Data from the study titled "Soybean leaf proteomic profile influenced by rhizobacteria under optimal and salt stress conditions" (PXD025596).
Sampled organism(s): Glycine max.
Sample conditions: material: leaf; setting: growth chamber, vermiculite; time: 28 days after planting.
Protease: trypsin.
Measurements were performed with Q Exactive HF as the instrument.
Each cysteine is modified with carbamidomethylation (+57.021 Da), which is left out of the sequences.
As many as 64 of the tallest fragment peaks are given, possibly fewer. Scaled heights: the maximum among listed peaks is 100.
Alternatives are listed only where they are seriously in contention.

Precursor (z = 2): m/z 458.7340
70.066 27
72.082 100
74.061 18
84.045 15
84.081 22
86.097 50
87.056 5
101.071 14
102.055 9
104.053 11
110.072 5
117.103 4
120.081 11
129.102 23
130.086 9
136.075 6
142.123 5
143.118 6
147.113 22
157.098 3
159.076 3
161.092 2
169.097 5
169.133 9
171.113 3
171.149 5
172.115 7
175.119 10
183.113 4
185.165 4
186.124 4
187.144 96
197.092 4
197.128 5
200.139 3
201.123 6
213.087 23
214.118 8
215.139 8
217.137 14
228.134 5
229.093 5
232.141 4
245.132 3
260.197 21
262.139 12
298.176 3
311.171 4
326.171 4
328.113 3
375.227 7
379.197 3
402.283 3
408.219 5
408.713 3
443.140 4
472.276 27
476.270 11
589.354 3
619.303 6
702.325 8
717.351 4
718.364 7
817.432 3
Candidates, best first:
  TIDDPDIK (firm)
Elemental formula: C39H65N9O16
Share of listed intensity explained: 51%
Bonds covered: 5 of 7
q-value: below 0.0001
Neutral mass: 915.453 Da
Peak identities: 187.144 = a(2)+; 86.097 = imm. L/I; 472.276 = y(4)+; 70.066 = imm. P; 129.102 = y(1)-H2O+; 213.087 = internal-DP; 147.113 = y(1)+; 84.081 = imm. K-NH3; 260.197 = y(2)+; 74.061 = a(1)+; 130.086 = y(1)-NH3+; 215.139 = b(2)+; 702.325 = y(6)+; 375.227 = y(3)+; 197.128 = b(2)-H2O+; 326.171 = internal-PDI; 443.140 = internal-DDPD; 328.113 = internal-DDP